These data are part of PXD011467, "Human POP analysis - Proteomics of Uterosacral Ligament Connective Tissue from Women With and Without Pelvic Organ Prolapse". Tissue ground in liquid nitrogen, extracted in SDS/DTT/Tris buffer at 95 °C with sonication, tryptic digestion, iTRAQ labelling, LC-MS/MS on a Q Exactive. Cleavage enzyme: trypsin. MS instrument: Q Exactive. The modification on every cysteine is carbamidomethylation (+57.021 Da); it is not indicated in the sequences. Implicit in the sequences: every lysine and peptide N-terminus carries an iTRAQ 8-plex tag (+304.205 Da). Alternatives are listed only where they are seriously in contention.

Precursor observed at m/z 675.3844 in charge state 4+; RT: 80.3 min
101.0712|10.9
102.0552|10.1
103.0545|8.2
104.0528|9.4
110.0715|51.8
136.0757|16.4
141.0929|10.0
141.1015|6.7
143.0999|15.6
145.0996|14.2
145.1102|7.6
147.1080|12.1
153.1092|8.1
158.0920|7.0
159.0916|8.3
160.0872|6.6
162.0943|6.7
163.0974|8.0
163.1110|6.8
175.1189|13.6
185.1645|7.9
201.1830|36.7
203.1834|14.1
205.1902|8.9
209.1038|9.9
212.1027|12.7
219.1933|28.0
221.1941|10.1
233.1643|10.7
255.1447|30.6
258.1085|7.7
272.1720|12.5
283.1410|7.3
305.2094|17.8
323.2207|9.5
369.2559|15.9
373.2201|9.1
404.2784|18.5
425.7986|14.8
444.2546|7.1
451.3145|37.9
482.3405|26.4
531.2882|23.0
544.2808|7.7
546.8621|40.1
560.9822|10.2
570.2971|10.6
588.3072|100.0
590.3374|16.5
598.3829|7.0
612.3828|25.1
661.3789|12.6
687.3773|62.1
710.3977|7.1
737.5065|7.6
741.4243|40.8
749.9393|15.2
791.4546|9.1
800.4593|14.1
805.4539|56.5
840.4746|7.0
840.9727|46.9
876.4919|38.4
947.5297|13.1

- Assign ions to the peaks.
  175.1189 = y(1) +R, 272.1720 = y(2) +P, 373.2201 = y(3) +T, 444.2546 = y(4) +A, 531.2882 = y(5) +S, 588.3072 = y(6) +G, 687.3773 = y(7) +V, 800.4593 = y(8) +L, 947.5297 = y(9) +F, 737.5065 = b(1) +K, 369.2559 = b(1)(2+), 425.7986 = b(2)(2+) +L, 482.3405 = b(3)(2+) +L, 546.8621 = b(4)(2+) +E, 612.3828 = b(5)(2+) +M, 741.4243 = b(7)(2+) +EE, 805.4539 = b(8)(2+) +Q, 840.9727 = b(9)(2+) +A, 876.4919 = b(10)(2+) +A, 158.0920 = y(1)-NH3, 255.1447 = y(2)-NH3, 570.2971 = y(6)-H2O, 258.1085 = EQ internal, 101.0712 = Q immonium, 102.0552 = E immonium, 104.0528 = M immonium, 305.2094 = whole tag

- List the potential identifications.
  KLLEMEEQAAFLVGSATPR - 99%

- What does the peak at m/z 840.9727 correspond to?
  Peak at m/z 840.9727, assigned b(9)(2+): the first 9 residues (KLLEMEEQA), charge 2+.